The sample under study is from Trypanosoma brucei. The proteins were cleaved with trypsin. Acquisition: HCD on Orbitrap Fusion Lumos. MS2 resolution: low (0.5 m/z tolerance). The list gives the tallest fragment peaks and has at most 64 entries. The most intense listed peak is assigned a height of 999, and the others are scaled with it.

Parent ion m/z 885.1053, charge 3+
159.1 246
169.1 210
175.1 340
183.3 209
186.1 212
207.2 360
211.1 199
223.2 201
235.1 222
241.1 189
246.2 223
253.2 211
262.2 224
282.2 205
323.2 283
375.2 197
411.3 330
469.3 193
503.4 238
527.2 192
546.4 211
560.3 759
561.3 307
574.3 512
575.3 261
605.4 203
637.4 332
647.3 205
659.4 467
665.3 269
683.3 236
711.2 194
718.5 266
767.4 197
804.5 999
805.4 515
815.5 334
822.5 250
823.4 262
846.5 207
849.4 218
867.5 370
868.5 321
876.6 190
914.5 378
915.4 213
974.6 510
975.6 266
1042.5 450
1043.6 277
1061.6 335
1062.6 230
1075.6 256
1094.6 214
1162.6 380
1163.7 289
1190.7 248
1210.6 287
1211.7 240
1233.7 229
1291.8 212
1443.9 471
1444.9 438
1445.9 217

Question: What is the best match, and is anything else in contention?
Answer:
1. DHSAYPSGVQPAPLATSGLPTQSSER [0.99]

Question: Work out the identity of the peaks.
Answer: 804.5 -> y7+; 805.4 -> y7+ 13C; 574.3 -> b5+; 974.6 -> y9+; 1443.9 -> y14+; 1042.5 -> b10+; 1444.9 -> y14+ 13C; 1162.6 -> y11+; 914.5 -> b9+; 175.1 -> y1+; 1061.6 -> y10+; 815.5 -> b8+; 411.3 -> b4+; 1163.7 -> y11+ 13C; 1210.6 -> b12+; 975.6 -> y9+ 13C; 575.3 -> b5+ 13C; 1211.7 -> b12+ 13C; 1062.6 -> y10+ 13C; 1233.7 -> y12+; 235.1 -> b2-H2O+; 915.4 -> b9+ 13C; 253.2 -> b2+; 711.2 -> b14++

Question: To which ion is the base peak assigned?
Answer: Assignment for m/z 804.5: y7+, i.e. the last 7 residues (PTQSSER), charge 1+.

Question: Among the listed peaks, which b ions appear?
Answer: b2, b4, b5, b8, b9, b10, b12 and b14.

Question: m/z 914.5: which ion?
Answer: The signal at m/z 914.5 is annotated b9+: the first 9 residues (DHSAYPSGV), charge 1+.